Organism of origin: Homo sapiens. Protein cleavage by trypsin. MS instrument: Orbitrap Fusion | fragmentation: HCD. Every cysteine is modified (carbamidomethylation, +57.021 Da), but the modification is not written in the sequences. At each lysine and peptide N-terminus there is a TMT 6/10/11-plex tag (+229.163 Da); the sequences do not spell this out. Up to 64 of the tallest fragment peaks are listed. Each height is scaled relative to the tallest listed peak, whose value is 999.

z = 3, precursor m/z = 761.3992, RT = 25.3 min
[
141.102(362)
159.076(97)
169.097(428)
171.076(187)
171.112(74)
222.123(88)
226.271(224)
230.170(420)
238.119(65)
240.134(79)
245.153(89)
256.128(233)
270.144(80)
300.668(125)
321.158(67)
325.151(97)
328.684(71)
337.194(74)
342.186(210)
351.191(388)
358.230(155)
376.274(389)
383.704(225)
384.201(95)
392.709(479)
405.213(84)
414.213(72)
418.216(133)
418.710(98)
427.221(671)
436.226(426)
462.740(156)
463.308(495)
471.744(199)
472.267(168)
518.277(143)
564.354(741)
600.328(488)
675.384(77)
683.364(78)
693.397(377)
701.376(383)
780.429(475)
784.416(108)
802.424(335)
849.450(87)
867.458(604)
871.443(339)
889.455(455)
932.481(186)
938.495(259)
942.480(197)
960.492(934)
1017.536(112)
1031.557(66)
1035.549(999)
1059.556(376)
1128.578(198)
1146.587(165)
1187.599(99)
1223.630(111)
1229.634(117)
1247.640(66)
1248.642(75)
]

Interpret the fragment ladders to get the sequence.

Neutral mass 2281.176 Da (precursor m/z 761.3992, 3+).

y ions read from the C-terminal end; the starting point is water plus a proton (19.018):
y1 376.274: +357.256 = K(+229.16)
y2 463.308: +87.034 = S
y3 564.354: +101.046 = T
y4 693.397: +129.043 = E
y5 780.429: +87.032 = S
y6 867.458: +87.029 = S
y7 938.495: +71.037 = A
y8 1035.549: +97.054 = P
y10 1223.630: +188.081 = a gap that could be G + M, or S + T
Last y ion to whole peptide (MH+): 1058.55 = an unread stretch

b ladder, starting at 1.007 for a proton, read from the N-terminus:
b1 358.230: +357.223 = Q with the terminal +229.16
b2 472.267: +114.037 = N
b3 600.328: +128.061 = Q
b4 701.376: +101.048 = T
b5 802.424: +101.048 = T
b6 889.455: +87.031 = S
b7 960.492: +71.037 = A
b8 1059.556: +99.064 = V
b9 1146.587: +87.031 = S
b10 1247.640: +101.053 = T

Calculated mass 2281.180 Da; matched peptide QNQTTSAVSTPASSETSK.

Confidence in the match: near certain
Peak annotations: 141.102 = internal-PA-CO, 159.076 = internal-SA, 169.097 = internal-PA, 171.112 = internal-AV, 230.170 = whole tag, 238.119 = internal-PAS-H2O, 256.128 = internal-PAS, 270.144 = internal-TPA, 358.230 = b1, 376.274 = y1, 463.308 = y2, 472.267 = b2, 518.277 = y8^2, 564.354 = y3, 600.328 = b3, 675.384 = y4-H2O, 683.364 = b4-H2O, 693.397 = y4, 701.376 = b4, 780.429 = y5, 784.416 = b5-H2O, 802.424 = b5, 849.450 = y6-H2O, 867.458 = y6, 871.443 = b6-H2O, 889.455 = b6, 938.495 = y7, 942.480 = b7-H2O, 960.492 = b7, 1017.536 = y8-H2O, 1035.549 = y8, 1059.556 = b8, 1128.578 = b9-H2O, 1146.587 = b9, 1223.630 = y10, 1229.634 = b10-H2O, 1247.640 = b10, 1248.642 = b10 M+1